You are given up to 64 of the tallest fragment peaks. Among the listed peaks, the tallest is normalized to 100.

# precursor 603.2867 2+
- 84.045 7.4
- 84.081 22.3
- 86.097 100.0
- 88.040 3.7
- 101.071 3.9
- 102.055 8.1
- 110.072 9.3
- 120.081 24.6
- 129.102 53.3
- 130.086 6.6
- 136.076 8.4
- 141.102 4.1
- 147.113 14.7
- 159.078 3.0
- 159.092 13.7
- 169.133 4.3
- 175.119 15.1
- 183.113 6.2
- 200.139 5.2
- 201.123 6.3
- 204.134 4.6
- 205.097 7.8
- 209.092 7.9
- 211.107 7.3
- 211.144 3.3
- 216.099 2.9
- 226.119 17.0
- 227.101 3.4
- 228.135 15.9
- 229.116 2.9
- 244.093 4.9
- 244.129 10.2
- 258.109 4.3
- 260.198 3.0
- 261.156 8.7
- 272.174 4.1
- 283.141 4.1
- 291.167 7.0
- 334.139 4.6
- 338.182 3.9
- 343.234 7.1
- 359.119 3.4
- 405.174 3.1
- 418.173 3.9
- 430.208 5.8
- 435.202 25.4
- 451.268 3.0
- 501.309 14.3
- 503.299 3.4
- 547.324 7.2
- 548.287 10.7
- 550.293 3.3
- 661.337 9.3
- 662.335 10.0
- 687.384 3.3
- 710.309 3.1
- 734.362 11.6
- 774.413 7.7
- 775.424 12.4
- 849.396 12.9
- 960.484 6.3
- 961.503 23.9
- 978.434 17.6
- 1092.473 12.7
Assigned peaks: 84.05 E-H2O immonium, 84.08 K-NH3 immonium, 86.10 L/I immonium, 88.04 D immonium, 102.06 E immonium, 129.10 y1-H2O, 130.09 y1-NH3, 147.11 y1, 159.09 W immonium, 200.14 a2, 211.11 b2-NH3, 216.10 internal-NE-CO, 228.14 b2, 244.09 internal-NE, 244.13 y2-NH3, 261.16 y2, 359.12 internal-NED, 418.17 y3-NH3, 435.20 y3, 548.29 y4, 734.36 y5, 849.40 y6, 978.43 y7, 1092.47 y8
Possible identities:
- INEDWLC[+71.0371]NK | 90%
Formula: C52H80N14O17S; Calculated mass: 1204.5547 Da; Intensity explained: 57%; Bonds covered: 8 of 8; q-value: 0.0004; Protein match: RNA-binding protein 10 (RBM10, P98175); Position in protein: 213-221; Neutral mass: 1204.559 Da

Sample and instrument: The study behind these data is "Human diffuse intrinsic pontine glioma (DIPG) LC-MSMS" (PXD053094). In terms of species, the sample is from Homo sapiens. Sample details: material: anti-Flag immunoprecipitate from whole-cell lysate; extract: Flag affinity pull-down, SDS-PAGE gel bands. The peptides come from proteins digested with trypsin. Fragmentation by HCD; spectra measured on Q Exactive HF.